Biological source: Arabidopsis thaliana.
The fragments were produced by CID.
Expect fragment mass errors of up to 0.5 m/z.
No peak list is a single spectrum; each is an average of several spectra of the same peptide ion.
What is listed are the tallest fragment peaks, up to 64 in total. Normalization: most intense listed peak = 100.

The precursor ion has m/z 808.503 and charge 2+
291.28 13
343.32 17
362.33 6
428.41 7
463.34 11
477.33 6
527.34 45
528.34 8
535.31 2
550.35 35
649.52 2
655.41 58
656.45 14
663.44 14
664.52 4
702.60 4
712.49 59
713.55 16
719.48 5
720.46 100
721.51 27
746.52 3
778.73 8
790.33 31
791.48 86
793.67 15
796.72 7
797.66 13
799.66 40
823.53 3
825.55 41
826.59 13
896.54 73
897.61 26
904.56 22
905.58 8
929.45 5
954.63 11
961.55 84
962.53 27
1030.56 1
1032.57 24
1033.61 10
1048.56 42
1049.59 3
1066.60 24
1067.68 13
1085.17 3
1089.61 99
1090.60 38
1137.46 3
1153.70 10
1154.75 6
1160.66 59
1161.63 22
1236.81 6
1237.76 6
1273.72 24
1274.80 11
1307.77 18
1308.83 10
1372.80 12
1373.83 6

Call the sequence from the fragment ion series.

The precursor is at m/z 808.503, its charge is 2+, and its neutral mass is 1614.991 Da.

Beginning at water plus a proton (19.018), read the y ions from the C-terminus:
y1 291.28: +272.26 = K(+144.10)
y2 362.33: +71.05 = A
y3 463.34: +101.01 = T
y4 550.35: +87.01 = S
y5 663.44: +113.09 = L/I
y6 720.46: +57.02 = G
y7 791.48: +71.02 = A
y8 904.56: +113.08 = L/I
y9 961.55: +56.99 = G
y10 1032.57: +71.02 = A
y11 1089.61: +57.04 = G
y12 1160.66: +71.05 = A
y13 1273.72: +113.06 = L/I
y14 1372.80: +99.08 = V
From the last y ion to the intact peptide (MH+): 243.20 = V with the terminal +144.10

b ions in order from the N-terminus, measured from a proton (1.007):
b2 343.32: +342.31 = perhaps P + T, or V + V, after taking off the terminal +144.10 (order unknown)
b4 527.34: +184.02 = perhaps A + L/I, or P + S (order unknown)
b ion 655.41: +128.07 = perhaps Q, or A + G (order unknown)
b ion 712.49: +57.08 = G
b ion 825.55: +113.06 = L/I
b ion 896.54: +70.99 = A
b ion 1066.60: +170.06 = perhaps A + V, or G + L/I (order unknown)
b ion 1153.70: +87.10 = S
Delta (MH+ - H2O - last b): 444.29 = residues not identified by this step

Match: [iTRAQ4plex]-VVIAGAGLAGLSTAK[iTRAQ4plex], calculated mass 1614.991 Da. The masses do not tell L from I, so that choice is not read from the ladders.

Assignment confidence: confident
Fragment annotation: y1 291.28; b2 343.32; y2 362.33; a3 428.41; y3 463.34; b4 527.34; b4 M+1 528.34; y4 550.35; b6 655.41; b6 M+1 656.45; y5 663.44; y5 M+1 664.52; b7 712.49; b7 M+1 713.55; y6 720.46; y6 M+1 721.51; y7 791.48; prec-H2O++ 799.66; b8 825.55; b8 M+1 826.59; b9 896.54; b9 M+1 897.61; y8 904.56; y8 M+1 905.58; y9 961.55; y9 M+1 962.53; y10 1032.57; y10 M+1 1033.61; b11-H2O 1048.56; b11-H2O M+1 1049.59; b11 1066.60; b11 M+1 1067.68; y11 1089.61; y11 M+1 1090.60; b12 1153.70; b12 M+1 1154.75; y12 1160.66; y12 M+1 1161.63; b13-H2O 1236.81; b13-H2O M+1 1237.76; y13 1273.72; y13 M+1 1274.80; b14-H2O 1307.77; b14-H2O M+1 1308.83; y14 1372.80; y14 M+1 1373.83